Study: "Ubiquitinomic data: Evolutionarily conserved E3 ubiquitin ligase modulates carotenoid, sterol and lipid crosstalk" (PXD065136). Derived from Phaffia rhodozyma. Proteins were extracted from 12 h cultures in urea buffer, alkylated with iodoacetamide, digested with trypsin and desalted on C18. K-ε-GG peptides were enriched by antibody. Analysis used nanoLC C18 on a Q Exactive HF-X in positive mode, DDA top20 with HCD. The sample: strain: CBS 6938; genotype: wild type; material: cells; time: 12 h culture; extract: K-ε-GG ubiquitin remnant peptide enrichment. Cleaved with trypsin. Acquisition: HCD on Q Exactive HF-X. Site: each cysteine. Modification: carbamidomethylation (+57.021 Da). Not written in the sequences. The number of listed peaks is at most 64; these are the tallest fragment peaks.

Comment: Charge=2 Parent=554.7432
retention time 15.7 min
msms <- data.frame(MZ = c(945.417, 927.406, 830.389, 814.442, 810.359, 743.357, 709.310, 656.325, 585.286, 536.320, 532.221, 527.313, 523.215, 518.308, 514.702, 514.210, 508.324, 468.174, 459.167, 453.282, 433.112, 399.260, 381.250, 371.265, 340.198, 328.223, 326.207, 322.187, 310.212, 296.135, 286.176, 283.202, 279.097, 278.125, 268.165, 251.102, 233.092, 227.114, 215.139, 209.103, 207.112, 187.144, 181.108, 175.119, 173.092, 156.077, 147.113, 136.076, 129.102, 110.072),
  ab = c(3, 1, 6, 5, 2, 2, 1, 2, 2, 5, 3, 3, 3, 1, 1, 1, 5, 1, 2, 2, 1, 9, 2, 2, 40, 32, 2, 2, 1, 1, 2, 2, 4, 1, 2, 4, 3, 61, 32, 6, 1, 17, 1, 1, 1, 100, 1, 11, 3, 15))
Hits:
  YDSSASSTYK [0.90]
Chemical formula: C47H69N11O20; Precursor mass error: -0.2 ppm; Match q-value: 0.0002; Source protein: Aspartic peptidase a1 (A0A0F7STC8); Residues: 155-164; Taxon: Phaffia rhodozyma; Measured neutral mass: 1107.472 Da
What each peak is:
129.102: y1-H2O
136.076: immonium Y
147.113: y1
251.102: a2
279.097: b2
585.286: y5
656.325: y6
743.357: y7
830.389: y8
927.406: y9-H2O
945.417: y9